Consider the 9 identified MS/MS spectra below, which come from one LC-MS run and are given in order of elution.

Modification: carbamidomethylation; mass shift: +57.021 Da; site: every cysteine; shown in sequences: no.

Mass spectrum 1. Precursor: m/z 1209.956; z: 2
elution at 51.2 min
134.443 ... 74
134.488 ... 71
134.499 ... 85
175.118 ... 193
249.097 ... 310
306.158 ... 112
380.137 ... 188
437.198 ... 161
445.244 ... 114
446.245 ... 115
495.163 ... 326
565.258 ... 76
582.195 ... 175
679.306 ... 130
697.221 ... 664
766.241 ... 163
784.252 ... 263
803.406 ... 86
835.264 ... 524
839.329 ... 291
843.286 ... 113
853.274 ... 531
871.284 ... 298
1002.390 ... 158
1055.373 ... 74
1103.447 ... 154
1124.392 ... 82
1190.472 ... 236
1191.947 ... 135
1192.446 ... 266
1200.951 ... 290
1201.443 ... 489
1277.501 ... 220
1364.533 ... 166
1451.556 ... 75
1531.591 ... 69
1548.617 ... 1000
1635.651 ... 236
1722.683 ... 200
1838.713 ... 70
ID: [-17.0265]-QHMDSDSSPSSSSTYCNQMMR
P(correct): 99%
Identified fragments: 175.118 (y1) | 249.097 (b2) | 306.158 (y2) | 380.137 (b3) | 437.198 (y3) | 495.163 (b4) | 565.258 (y4) | 582.195 (b5) | 697.221 (b6) | 766.241 (b7-H2O) | 784.252 (b7) | 839.329 (y6) | 843.286 (a8) | 853.274 (b8-H2O) | 871.284 (b8) | 1002.390 (y7) | 1055.373 (b10) | 1103.447 (y8) | 1124.392 (b11-H2O) | 1190.472 (y9) | 1200.951 (prec-H2O++) | 1201.443 (prec-NH3++) | 1277.501 (y10) | 1364.533 (y11) | 1451.556 (y12) | 1531.591 (y13-NH3) | 1548.617 (y13) | 1635.651 (y14) | 1722.683 (y15)

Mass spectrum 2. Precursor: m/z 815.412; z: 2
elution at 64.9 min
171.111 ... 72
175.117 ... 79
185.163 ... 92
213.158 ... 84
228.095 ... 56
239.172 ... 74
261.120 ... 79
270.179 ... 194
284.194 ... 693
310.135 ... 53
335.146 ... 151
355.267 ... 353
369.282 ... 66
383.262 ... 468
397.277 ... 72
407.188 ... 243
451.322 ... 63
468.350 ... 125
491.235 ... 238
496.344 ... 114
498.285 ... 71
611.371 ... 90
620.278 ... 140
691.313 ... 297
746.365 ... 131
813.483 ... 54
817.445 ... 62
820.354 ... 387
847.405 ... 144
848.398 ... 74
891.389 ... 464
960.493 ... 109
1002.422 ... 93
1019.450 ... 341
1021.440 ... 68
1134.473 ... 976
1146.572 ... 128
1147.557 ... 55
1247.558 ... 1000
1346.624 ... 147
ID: LGLVLDQAEAEGVCR
P(correct): 99%
Identified fragments: 171.111 (b2) | 175.117 (y1) | 185.163 (internal LV-CO) | 213.158 (internal LV) | 270.179 (internal GLV) | 284.194 (b3) | 335.146 (y2) | 355.267 (a4) | 383.262 (b4) | 468.350 (a5) | 491.235 (y4) | 496.344 (b5) | 611.371 (b6) | 620.278 (y5) | 691.313 (y6) | 820.354 (y7) | 891.389 (y8) | 1002.422 (y9-NH3) | 1019.450 (y9) | 1134.473 (y10) | 1247.558 (y11) | 1346.624 (y12)

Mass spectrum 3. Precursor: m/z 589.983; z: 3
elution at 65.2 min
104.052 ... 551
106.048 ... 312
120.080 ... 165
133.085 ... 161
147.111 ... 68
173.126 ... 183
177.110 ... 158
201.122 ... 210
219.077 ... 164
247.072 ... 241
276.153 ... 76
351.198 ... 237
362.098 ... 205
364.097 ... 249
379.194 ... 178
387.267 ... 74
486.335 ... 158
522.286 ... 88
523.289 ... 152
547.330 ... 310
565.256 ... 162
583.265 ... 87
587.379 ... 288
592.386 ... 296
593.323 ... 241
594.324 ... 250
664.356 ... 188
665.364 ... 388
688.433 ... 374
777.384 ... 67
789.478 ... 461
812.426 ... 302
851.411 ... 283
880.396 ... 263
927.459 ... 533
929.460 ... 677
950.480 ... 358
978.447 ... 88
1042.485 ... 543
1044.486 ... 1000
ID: EPAVGEPAEVTTTVLVR
P(correct): 90%
Identified fragments: 379.194 (b4-H2O) | 387.267 (y3) | 486.335 (y4) | 565.256 (b6-H2O) | 583.265 (b6) | 587.379 (y5) | 688.433 (y6) | 789.478 (y7) | 880.396 (b9)

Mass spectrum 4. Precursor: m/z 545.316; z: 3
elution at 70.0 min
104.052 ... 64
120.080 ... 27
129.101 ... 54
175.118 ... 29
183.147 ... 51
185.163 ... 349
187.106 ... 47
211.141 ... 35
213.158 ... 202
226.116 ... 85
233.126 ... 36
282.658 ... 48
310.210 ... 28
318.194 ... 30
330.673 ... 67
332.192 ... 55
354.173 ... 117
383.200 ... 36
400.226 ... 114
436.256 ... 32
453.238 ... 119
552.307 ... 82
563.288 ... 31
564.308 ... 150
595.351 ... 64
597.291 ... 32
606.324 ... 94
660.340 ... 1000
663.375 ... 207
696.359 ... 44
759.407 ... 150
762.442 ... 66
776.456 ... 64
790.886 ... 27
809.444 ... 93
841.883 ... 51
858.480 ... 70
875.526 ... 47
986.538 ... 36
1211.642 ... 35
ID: VLPIPQQVVPYPQR
P(correct): 99%
Identified fragments: 175.118 (y1) | 183.147 (internal LP-CO) | 185.163 (a2) | 211.141 (internal LP) | 213.158 (b2) | 226.116 (internal PQ) | 310.210 (b3) | 330.673 (y5++) | 354.173 (internal PQQ) | 383.200 (y3-NH3) | 400.226 (y3) | 453.238 (internal PQQV) | 552.307 (internal PQQVV) | 563.288 (y4) | 564.308 (internal PIPQQ) | 606.324 (y10++) | 660.340 (y5) | 663.375 (internal PIPQQV) | 759.407 (y6) | 776.456 (b7) | 858.480 (y7) | 875.526 (b8) | 986.538 (y8) | 1211.642 (y10)

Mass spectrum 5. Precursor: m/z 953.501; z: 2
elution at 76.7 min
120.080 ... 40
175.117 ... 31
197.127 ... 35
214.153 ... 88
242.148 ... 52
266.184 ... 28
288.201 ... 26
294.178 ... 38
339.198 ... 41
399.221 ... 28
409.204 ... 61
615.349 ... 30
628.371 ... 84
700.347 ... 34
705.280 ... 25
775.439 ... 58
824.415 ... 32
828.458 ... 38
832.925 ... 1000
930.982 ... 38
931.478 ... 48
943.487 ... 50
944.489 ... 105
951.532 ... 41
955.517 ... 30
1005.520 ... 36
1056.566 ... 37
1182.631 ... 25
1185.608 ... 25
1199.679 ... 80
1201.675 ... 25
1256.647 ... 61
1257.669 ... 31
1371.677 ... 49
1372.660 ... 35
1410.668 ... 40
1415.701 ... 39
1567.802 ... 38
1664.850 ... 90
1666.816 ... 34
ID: QLPPVDAELDNVNNVLR
P(correct): 99%
Identified fragments: 175.117 (y1) | 197.127 (internal PV) | 214.153 (a2) | 242.148 (b2) | 288.201 (y2) | 294.178 (internal PPV) | 339.198 (b3) | 409.204 (internal PPVD) | 615.349 (y5) | 824.415 (y15-NH3++) | 828.458 (y7) | 832.925 (y15++) | 943.487 (y8) | 944.489 (prec-H2O++) | 1056.566 (y9) | 1185.608 (y10) | 1256.647 (y11) | 1371.677 (y12) | 1567.802 (y14) | 1664.850 (y15)

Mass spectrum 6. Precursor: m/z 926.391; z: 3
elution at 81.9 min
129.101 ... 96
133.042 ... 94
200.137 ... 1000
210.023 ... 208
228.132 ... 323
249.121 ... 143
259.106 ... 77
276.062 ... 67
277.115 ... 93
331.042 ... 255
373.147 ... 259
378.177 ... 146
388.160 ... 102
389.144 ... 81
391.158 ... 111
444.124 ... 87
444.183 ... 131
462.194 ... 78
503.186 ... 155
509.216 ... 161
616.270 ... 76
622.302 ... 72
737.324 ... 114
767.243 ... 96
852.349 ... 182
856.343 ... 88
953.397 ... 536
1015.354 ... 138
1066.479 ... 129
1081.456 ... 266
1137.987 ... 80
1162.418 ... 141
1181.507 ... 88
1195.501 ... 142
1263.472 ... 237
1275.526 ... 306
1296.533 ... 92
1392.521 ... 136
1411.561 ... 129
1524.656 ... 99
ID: NICDISCDKFLDDDITDDIMCAK
P(correct): 99%
Identified fragments: 129.101 (y1-H2O) | 133.042 (imm. C(cam)) | 200.137 (a2) | 228.132 (b2) | 276.062 (internal CD) | 378.177 (y3) | 388.160 (b3) | 389.144 (internal ICD) | 503.186 (b4) | 509.216 (y4) | 616.270 (b5) | 622.302 (y5) | 737.324 (y6) | 852.349 (y7) | 856.343 (b14++) | 953.397 (y8) | 1066.479 (y9) | 1081.456 (y18++) | 1137.987 (y19++) | 1181.507 (y10) | 1195.501 (y20++) | 1275.526 (y21++) | 1296.533 (y11) | 1411.561 (y12) | 1524.656 (y13)

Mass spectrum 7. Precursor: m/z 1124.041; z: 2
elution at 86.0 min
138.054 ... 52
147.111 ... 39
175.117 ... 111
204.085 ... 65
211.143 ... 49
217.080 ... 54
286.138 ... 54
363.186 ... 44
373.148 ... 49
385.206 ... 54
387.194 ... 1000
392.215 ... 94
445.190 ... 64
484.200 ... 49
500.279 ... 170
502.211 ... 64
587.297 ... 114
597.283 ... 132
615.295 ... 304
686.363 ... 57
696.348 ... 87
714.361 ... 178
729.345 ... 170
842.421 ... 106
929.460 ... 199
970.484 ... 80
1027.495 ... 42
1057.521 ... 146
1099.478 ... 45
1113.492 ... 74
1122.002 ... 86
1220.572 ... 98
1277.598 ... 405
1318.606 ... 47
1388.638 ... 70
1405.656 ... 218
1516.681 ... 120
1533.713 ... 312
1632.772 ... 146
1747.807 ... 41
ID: TDLDGLVQQGYQSLNDIPDR
P(correct): 99%
Identified fragments: 175.117 (y1) | 211.143 (internal IP) | 217.080 (b2) | 286.138 (internal LDG) | 385.206 (internal DGLV) | 387.194 (y3) | 445.190 (b4) | 484.200 (b5-H2O) | 500.279 (y4) | 502.211 (b5) | 587.297 (a6) | 597.283 (b6-H2O) | 615.295 (b6) | 686.363 (a7) | 696.348 (b7-H2O) | 714.361 (b7) | 729.345 (y6) | 842.421 (b8) | 929.460 (y8) | 970.484 (b9) | 1027.495 (b10) | 1057.521 (y9) | 1220.572 (y10) | 1277.598 (y11) | 1318.606 (b12) | 1388.638 (b13-NH3) | 1405.656 (b13) | 1516.681 (y13-NH3) | 1533.713 (y13) | 1632.772 (b15) | 1747.807 (b16)

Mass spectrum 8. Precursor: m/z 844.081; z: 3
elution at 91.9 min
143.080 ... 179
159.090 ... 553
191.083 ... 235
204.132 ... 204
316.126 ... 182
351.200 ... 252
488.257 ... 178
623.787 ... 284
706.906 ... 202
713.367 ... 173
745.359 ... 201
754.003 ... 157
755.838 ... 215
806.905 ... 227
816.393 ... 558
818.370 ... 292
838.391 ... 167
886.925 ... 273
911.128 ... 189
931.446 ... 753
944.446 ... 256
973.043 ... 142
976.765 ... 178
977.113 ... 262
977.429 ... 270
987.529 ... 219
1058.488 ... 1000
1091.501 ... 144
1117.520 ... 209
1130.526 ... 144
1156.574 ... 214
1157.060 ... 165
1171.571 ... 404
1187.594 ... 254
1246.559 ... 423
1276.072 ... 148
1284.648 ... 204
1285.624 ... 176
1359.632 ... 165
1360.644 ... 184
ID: SMGGKEDLIWELLNQAQEHFGK
P(correct): 99%
Identified fragments: 159.090 (imm. W) | 191.083 (a2) | 204.132 (y2) | 316.126 (internal WE) | 351.200 (y3) | 488.257 (y4) | 623.787 (b11++) | 745.359 (y6) | 816.393 (y7) | 818.370 (b8) | 838.391 (prec-NH3+++) | 931.446 (b9) | 944.446 (y8) | 1058.488 (y9) | 1117.520 (b10) | 1156.574 (y20++) | 1171.571 (y10) | 1246.559 (b11) | 1284.648 (y11) | 1359.632 (b12) | 1360.644 (b12 13C)

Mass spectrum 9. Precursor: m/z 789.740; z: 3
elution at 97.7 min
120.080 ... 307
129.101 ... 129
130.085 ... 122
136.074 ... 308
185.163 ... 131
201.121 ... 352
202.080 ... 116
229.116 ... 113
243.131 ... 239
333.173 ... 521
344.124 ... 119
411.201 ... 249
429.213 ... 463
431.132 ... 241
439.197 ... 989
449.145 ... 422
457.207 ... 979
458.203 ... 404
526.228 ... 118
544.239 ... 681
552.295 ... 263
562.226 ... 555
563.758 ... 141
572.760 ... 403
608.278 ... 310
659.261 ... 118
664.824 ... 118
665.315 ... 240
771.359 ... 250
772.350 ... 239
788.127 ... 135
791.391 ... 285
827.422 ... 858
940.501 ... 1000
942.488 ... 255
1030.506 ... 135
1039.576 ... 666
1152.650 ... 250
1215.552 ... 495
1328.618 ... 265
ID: VNHLYSDLSDALVIFQLYEK
P(correct): 90%
Identified fragments: 120.080 (imm. F) | 129.101 (y1-H2O) | 130.085 (y1-NH3) | 136.074 (imm. Y) | 201.121 (internal LS) | 229.116 (internal DL) | 552.295 (y4) | 563.758 (b10-H2O++) | 572.760 (b10++) | 608.278 (b11++) | 664.824 (b12++) | 827.422 (y6) | 940.501 (y7) | 1039.576 (y8) | 1152.650 (y9) | 1215.552 (b11) | 1328.618 (b12)

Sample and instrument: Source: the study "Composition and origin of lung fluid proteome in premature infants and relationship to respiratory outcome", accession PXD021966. Organism(s): Homo sapiens. Global proteomics of tracheal aspirate and plasma from intubated extremely premature infants with lung injury, to find the composition and origin of lung fluid proteins and candidate biomarkers of later respiratory outcome. This deposit contains tracheal aspirate and plasma runs from different infants. Sample conditions: material: tracheal aspirate; clinical group: intubated premature infant with lung injury. Digestion enzyme: trypsin. Note that the data were acquired on Q Exactive with HCD fragmentation.